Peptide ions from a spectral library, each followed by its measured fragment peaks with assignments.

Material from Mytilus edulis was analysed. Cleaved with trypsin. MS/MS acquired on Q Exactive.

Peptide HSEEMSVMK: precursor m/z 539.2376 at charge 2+
#1 84.045  124 imm. E-H2O
#2 84.081  537 imm. K-NH3
#3 86.097  321
#4 88.040  245
#5 101.071  54
#6 102.055  77 imm. E
#7 104.053  295 imm. M
#8 110.071  999 imm. H
#9 120.081  159
#10 129.066  60
#11 129.102  575 y1-H2O
#12 130.086  321 y1-NH3
#13 133.061  420
#14 136.075  109
#15 147.113  491 y1
#16 175.119  140
#17 187.144  91
#18 197.128  56
#19 209.055  64
#20 215.139  60
#21 217.081  51
#22 225.097  188 b2
#23 226.118  63
#24 227.065  148
#25 244.093  181
#26 244.128  67
#27 245.075  65
#28 260.143  53 y2-H2O
#29 261.155  279
#30 278.153  268 y2
#31 294.180  82
#32 328.112  34
#33 354.140  56 b3
#34 356.109  71
#35 374.240  34
#36 377.219  55 y3
#37 427.181  62
#38 461.271  129
#39 483.182  113 b4
#40 530.232  83 precursor-H2O²⁺
#41 530.728  45 precursor-NH3²⁺
#42 535.227  74
#43 590.310  52
#44 614.225  79 b5
#45 664.272  133
#46 665.237  58
#47 683.244  229 b6-H2O
#48 701.255  156 b6
#49 705.344  138
#50 756.432  70
#51 764.305  53
#52 772.323  34 a7
#53 782.311  197 b7-H2O
#54 784.429  106
#55 792.326  61
#56 800.323  70 b7
#57 834.383  176
#58 853.371  59 y7
#59 863.365  208
#60 903.495  82
#61 931.508  41
#62 940.411  125 y8
#63 941.401  55
#64 964.409  90
Estimated confidence: 99%

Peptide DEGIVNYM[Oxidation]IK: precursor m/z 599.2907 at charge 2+
#1 84.044  138 imm. E-H2O
#2 84.081  84 imm. K-NH3
#3 86.096  413 imm. L/I
#4 88.039  96 a1
#5 102.054  129 imm. E
#6 110.071  57
#7 129.102  115 y1-H2O
#8 130.085  52 y1-NH3
#9 136.075  47 imm. Y
#10 143.117  293 int(GI-CO)
#11 147.112  107 y1
#12 157.060  39
#13 169.096  51
#14 171.112  71 int(GI)
#15 173.127  80
#16 175.118  48
#17 181.060  227
#18 187.071  56 int(EG)
#19 187.107  72
#20 199.070  120
#21 201.122  73
#22 214.118  134 int(VN)
#23 215.102  118
#24 217.081  697 a2
#25 229.117  42
#26 245.076  840 b2
#27 260.195  80 y2
#28 270.106  55
#29 274.186  68
#30 278.112  54 int(NY)
#31 284.087  82 b3-H2O
#32 302.097  999 b3
#33 311.105  74 int(YM[Oxidation])
#34 343.233  97 y3-CH4SO
#35 361.150  78
#36 369.174  83
#37 377.179  140 int(VNY)
#38 387.186  175
#39 407.231  168 y3
#40 415.181  80 b4
#41 425.146  113 int(NYM[Oxidation])
#42 460.217  52
#43 506.295  111 y4-CH4SO
#44 524.213  107 int(VNYM[Oxidation])
#45 566.293  42
#46 570.293  172 y4
#47 590.309  40
#48 591.307  69
#49 603.307  49
#50 620.338  216 y5-CH4SO
#51 655.828  52
#52 667.307  45 y5-NH3
#53 684.335  314 y5
#54 719.405  573 y6-CH4SO
#55 783.404  537 y6
#56 832.493  56 y7-CH4SO
#57 880.445  137
#58 889.508  230 y8-CH4SO
#59 896.487  51 y7
#60 953.506  176 y8
#61 993.521  40
#62 1080.573  80
#63 1181.611  79
#64 1182.600  39
Estimated confidence: 90%

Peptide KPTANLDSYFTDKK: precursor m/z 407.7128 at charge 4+
#1 119.049  25
#2 120.080  113 imm. F
#3 129.102  187 y1-H2O
#4 130.086  27 y1-NH3
#5 136.075  646 imm. Y
#6 147.112  47 y1
#7 155.117  29
#8 158.091  22
#9 173.127  22
#10 175.071  41
#11 175.118  99
#12 178.085  29
#13 181.096  23
#14 183.112  58
#15 201.123  30
#16 206.091  25
#17 209.127  73 b2-NH3
#18 223.107  270
#19 226.119  64
#20 226.154  147 b2
#21 229.117  21
#22 244.128  65
#23 249.158  274
#24 251.102  48
#25 252.132  28 int(PTA-H2O)
#26 254.149  29
#27 270.144  29 int(PTA)
#28 275.206  149 y2
#29 277.153  48
#30 283.143  49
#31 290.675  93
#32 297.190  29
#33 309.190  29 b3-H2O
#34 311.138  24
#35 319.677  31 y5²⁺
#36 320.123  23
#37 321.154  121
#38 327.201  44 b3
#39 338.181  38
#40 345.174  27 int(TDK)
#41 346.136  23
#42 346.171  24
#43 348.117  28
#44 384.187  37 int(PTAN)
#45 390.232  54 y3
#46 398.238  96 b4
#47 401.211  27 y6²⁺
#48 444.726  27 y7²⁺
#49 450.233  24
#50 451.267  46
#51 491.280  141 y4
#52 495.254  157 b5-NH3
#53 502.237  23 y8²⁺
#54 512.280  164 b5
#55 521.269  30
#56 538.296  999
#57 620.339  49 y5-H2O
#58 625.359  25 b6
#59 638.347  290 y5
#60 683.347  111
#61 701.358  652
#62 801.410  65 y6
#63 888.443  32 y7
#64 1003.470  21 y8
Estimated confidence: 99%